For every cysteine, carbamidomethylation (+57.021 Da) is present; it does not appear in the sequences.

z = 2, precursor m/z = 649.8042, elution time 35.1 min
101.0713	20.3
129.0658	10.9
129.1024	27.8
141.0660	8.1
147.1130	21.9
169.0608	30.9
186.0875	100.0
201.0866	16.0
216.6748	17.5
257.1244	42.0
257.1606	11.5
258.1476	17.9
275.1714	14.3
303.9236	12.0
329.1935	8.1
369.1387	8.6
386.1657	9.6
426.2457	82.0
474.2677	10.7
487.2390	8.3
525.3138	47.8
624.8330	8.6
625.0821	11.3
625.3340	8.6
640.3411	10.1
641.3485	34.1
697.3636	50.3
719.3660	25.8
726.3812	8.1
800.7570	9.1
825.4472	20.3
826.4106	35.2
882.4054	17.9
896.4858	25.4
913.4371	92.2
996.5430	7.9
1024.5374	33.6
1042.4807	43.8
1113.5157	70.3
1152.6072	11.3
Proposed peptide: GQAESEGDVPGPR [0.99]
PTMs: none
Elemental formula: C52H83N17O22
Theoretical neutral mass: 1297.5899 Da
Share of listed intensity explained: 64%
Bonds covered: 9 of 12
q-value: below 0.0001
From protein: Cell growth regulator with EF hand domain protein 1 (Cgref1, Q8R1U2)
Residues: 224-236
Taxon: Mus musculus
Stretches of unproven order: G1-Q2, G11-R13
Assigned peaks:
101.0713	20.3 "Imm-Q"
129.0658	10.9 "unassigned"
129.1024	27.8 "unassigned"
141.0660	8.1 "unassigned"
147.1130	21.9 "unassigned"
169.0608	30.9 "b2-NH3"
186.0875	100.0 "b2"
201.0866	16.0 "internal-AE"
216.6748	17.5 "unassigned"
257.1244	42.0 "b3"
257.1606	11.5 "unassigned"
258.1476	17.9 "unassigned"
275.1714	14.3 "unassigned"
303.9236	12.0 "unassigned"
329.1935	8.1 "y3"
369.1387	8.6 "b4-NH3"
386.1657	9.6 "b4"
426.2457	82.0 "y4"
474.2677	10.7 "unassigned"
487.2390	8.3 "unassigned"
525.3138	47.8 "y5"
624.8330	8.6 "unassigned"
625.0821	11.3 "unassigned"
625.3340	8.6 "unassigned"
640.3411	10.1 "y6"
641.3485	34.1 "unassigned"
697.3636	50.3 "y7"
719.3660	25.8 "unassigned"
726.3812	8.1 "unassigned"
800.7570	9.1 "unassigned"
825.4472	20.3 "unassigned"
826.4106	35.2 "y8"
882.4054	17.9 "unassigned"
896.4858	25.4 "unassigned"
913.4371	92.2 "y9"
996.5430	7.9 "unassigned"
1024.5374	33.6 "unassigned"
1042.4807	43.8 "y10"
1113.5157	70.3 "y11"
1152.6072	11.3 "unassigned"
Another precursor seems to contribute: RLPEETVAQQK (2+, m/z 649.86): 147.1130 [y1] | 275.1714 [y2] | 474.2677 [y4] | 625.3340 [b5] | 726.3812 [b6] | 825.4472 [b7] | 896.4858 [b8] | 1024.5374 [b9] | 1152.6072 [b10]

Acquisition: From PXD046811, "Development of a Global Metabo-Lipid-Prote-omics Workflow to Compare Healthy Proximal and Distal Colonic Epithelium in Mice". Source organism: Mus musculus. Proximal and distal colonic epithelium of healthy wild-type mice were compared using a combined metabolomics, lipidomics and proteomics workflow. Each colon region was sampled from four mice in three biopsies each. The proteomics data are label-free. Experimental condition: genotype: wild type; health: healthy. Cleaved with trypsin. Fragmentation was carried out by HCD, with Q Exactive HF-X as the instrument.